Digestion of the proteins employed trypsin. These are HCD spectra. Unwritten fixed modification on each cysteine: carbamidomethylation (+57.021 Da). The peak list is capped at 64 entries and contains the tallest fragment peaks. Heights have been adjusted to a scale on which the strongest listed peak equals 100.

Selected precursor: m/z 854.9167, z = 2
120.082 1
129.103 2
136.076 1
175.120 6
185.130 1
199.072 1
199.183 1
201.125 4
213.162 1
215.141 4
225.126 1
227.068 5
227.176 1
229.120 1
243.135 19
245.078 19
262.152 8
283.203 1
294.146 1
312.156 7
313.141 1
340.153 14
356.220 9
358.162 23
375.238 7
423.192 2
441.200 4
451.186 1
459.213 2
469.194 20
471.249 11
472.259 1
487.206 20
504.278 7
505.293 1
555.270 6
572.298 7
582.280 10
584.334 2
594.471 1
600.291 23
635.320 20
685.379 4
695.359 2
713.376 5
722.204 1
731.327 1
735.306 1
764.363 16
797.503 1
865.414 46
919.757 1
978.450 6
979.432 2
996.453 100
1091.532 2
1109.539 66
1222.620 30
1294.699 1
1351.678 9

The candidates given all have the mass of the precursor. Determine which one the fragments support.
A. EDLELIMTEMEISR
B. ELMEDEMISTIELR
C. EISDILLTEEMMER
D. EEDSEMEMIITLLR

A - EDLELIMTEMEISR.

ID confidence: near certain, 99%
Identified fragments:
mz,ion
175.120,y1
262.152,y2
375.238,y3
504.278,y4
635.320,y5
764.363,y6
865.414,y7
996.453,y8
1109.539,y9
555.270,y9^2
1222.620,y10
1351.678,y11
245.078,b2
358.162,b3
487.206,b4
600.291,b5
713.376,b6
978.450,y8-H2O
979.432,y8-NH3
1091.532,y9-H2O
227.068,b2-H2O
340.153,b3-H2O
469.194,b4-H2O
582.280,b5-H2O
695.359,b6-H2O
459.213,a4
572.298,a5
685.379,a6
199.183,internal LI-CO
201.125,internal IS
215.141,internal LE-CO
225.126,internal LE-H2O
227.176,internal LI
229.120,internal DL
243.135,internal LE
356.220,internal LEL
471.249,internal DLEL